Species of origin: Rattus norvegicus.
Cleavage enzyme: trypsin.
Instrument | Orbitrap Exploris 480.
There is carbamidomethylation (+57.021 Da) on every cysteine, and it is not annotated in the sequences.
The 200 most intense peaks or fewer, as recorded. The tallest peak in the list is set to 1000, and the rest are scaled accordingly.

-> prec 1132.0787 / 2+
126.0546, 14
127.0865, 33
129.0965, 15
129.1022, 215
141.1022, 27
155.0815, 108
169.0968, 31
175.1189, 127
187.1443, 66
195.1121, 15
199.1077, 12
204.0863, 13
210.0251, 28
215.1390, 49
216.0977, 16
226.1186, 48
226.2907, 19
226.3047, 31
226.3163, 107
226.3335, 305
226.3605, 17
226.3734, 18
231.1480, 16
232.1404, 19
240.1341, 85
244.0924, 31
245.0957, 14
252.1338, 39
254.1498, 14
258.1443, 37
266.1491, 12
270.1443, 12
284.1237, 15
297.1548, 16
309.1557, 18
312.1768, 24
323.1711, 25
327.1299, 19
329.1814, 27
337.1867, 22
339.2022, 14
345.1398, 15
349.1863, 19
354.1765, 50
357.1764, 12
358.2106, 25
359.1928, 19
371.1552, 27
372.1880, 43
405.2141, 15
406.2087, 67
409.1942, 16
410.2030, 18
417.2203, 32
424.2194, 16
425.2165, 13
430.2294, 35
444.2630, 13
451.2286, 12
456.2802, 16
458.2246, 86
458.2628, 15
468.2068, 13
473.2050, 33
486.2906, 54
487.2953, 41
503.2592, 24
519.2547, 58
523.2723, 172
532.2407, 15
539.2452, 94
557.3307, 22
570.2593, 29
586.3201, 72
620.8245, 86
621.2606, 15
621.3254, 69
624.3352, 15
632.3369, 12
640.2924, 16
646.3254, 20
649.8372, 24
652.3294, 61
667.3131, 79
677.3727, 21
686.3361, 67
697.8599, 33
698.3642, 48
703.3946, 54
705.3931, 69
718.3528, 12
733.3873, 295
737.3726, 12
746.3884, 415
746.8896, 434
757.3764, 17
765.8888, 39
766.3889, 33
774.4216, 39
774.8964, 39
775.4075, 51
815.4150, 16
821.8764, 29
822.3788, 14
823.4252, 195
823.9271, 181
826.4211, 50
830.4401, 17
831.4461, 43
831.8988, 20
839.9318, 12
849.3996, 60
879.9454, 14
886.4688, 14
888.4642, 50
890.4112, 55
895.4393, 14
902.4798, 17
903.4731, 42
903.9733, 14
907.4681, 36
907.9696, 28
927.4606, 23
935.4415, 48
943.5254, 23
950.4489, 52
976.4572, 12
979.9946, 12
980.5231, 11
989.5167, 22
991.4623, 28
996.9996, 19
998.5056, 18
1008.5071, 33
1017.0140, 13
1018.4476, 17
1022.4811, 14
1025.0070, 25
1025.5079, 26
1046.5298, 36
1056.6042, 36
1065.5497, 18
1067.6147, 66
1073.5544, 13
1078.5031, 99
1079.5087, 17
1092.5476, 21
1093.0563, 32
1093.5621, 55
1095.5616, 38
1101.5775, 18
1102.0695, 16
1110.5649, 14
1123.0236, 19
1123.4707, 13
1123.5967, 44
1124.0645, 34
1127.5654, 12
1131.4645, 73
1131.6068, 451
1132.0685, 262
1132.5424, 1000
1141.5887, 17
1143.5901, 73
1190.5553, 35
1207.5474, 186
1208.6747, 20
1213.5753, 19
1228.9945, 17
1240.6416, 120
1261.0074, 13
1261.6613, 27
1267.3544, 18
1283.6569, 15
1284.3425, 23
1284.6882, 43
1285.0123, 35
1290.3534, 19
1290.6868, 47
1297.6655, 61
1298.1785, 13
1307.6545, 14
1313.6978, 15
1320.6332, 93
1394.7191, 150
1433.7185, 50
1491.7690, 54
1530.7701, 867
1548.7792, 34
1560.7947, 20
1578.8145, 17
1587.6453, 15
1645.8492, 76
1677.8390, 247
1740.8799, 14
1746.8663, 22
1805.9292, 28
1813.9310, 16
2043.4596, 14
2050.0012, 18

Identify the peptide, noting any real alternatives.
TLGGEKFPLIEQTYYPNHR
Certainty: very strong, 99%

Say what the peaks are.
y12: 1530.7701
b7: 733.3873
y13: 1677.8390
y9: 1207.5474
y4: 523.2723
y1: 175.1189
y8: 1078.5031
y10: 1320.6332
b5: 458.2246
b6: 586.3201
a7: 705.3931
y5: 686.3361
a2: 187.1443
y6: 849.3996
y7: 950.4489
y11: 1433.7185
b2: 215.1390
internal GGEK: 372.1880
y14++: 903.4731
y12++: 765.8888
b10: 1056.6042
a5: 430.2294
y12++ isotope: 766.3889
internal GGE: 244.0924
y14: 1805.9292
b4: 329.1814
y17++ isotope: 1025.5079
y17++: 1025.0070
internal FPL: 358.2106
y2: 312.1768
b9: 943.5254
b14-NH3: 1560.7947
y8 isotope: 1079.5087
y12-NH3++: 757.3764
b8: 830.4401
y3-NH3: 409.1942
internal EKF: 405.2141
b12: 1313.6978
b15: 1740.8799
y14++ isotope: 903.9733
b3-H2O: 254.1498
internal LGGE: 357.1764